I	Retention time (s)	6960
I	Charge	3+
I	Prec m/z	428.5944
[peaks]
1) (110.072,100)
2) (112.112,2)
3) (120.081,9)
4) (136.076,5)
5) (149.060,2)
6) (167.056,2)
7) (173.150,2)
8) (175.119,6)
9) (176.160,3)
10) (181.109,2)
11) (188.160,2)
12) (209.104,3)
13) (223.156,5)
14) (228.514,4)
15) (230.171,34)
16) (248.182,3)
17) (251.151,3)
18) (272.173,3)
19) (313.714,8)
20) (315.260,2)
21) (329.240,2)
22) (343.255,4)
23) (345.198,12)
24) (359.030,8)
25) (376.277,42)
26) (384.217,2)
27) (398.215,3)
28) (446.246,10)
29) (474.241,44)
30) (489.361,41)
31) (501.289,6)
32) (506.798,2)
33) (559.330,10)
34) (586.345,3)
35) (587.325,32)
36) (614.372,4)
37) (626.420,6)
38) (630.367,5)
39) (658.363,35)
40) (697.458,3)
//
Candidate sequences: {"(+229.16)-DEIAHLK(+229.16)": "near certain"}
Chemical formula: C52[13C]8H100N12[15N]2O16
Monoisotopic mass: 1282.7651 Da
Share of listed intensity explained: 84%
Species: Saccharomyces cerevisiae
Termini: one end was not made by the enzyme
Residues whose order the peaks leave open: none
Annotation: H immonium at 110.072, AH-CO internal at 181.109, AH internal at 209.104, HL-CO internal at 223.156, cleaved tag at 230.171, HL internal at 251.151, y3 2+ at 313.714, b1 at 345.198, y1 at 376.277, b5 2+ at 398.215, a2 at 446.246, b2 at 474.241, y2 at 489.361, a3 at 559.330, b3 at 587.325, y3 at 626.420, a4 at 630.367, b4 at 658.363, y4 at 697.458

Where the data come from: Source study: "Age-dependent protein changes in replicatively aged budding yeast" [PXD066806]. The sample comes from Saccharomyces cerevisiae. Conditions of this sample: strain: BY4743 (diploid); material: isolated nuclei. For digestion, trypsin was used. Measurements were performed with Q Exactive as the instrument.